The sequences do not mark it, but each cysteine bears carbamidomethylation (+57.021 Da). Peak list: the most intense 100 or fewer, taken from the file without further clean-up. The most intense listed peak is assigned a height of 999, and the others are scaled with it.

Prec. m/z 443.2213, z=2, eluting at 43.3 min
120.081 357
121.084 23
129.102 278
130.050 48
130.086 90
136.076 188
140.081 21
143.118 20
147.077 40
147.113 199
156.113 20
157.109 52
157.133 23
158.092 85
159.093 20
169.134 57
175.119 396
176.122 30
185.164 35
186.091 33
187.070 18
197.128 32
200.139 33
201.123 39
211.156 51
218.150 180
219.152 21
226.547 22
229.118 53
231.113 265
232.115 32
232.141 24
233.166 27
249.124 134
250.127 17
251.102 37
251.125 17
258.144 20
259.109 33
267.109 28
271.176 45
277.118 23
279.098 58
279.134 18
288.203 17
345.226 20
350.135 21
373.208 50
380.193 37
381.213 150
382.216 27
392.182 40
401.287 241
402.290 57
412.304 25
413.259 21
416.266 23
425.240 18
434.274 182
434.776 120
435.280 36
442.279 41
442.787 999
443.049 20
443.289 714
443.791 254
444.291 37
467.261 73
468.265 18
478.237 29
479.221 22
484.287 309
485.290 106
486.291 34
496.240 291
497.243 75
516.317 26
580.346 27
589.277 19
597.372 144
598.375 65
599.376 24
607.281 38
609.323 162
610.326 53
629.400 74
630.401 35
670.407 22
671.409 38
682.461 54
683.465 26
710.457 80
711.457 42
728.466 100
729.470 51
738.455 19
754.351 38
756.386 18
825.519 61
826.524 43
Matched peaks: immonium F (120.08), immonium F isotope (121.08), y1-H2O (129.10), y1-NH3 (130.09), immonium Y (136.08), y1 (147.11), y2-H2O (200.14), y2-NH3 (201.12), y2 (218.15), y2 isotope (219.15), a2 (249.12), a2 isotope (250.13), b2-H2O (259.11), b2 (277.12), internal DYA (350.14), y3 (381.21), y3 isotope (382.22), internal IDY (392.18), y4 (496.24), y4 isotope (497.24), y5 (609.32), y5 isotope (610.33), y6 (756.39)
Putative peptide: EFIDYAK
Posterior probability: 0.99
Not ruled out: -
PTMs: none
Formula: C42H60N8O13
Precursor mass error: +0.1 ppm
Share of listed intensity explained: 29%
Bond coverage: 6 of 6
Source protein: M18 family aminopeptidase (Ferpe_0782, H9UBK6)
Position in protein: 25-31
Organism: Fervidobacterium pennivorans
Precursor neutral mass: 884.428 Da
Stretches of unproven order: none
Likely interfering peptide: RVLDILR (2+, m/z 442.79): y1 (175.12), y2 (288.20), y3 (401.29), b4 (484.29), y4 (516.32), b5 (597.37), y5 (629.40), b6 (710.46), y6 (728.47)

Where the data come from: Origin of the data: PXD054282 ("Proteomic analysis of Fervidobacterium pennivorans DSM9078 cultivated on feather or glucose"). Sample source (organism): Fervidobacterium pennivorans DSM 9078. Experimental condition: strain: DSM 9078; genome: CP003260. The enzyme used for digestion was trypsin. The data come from Orbitrap Exploris 480.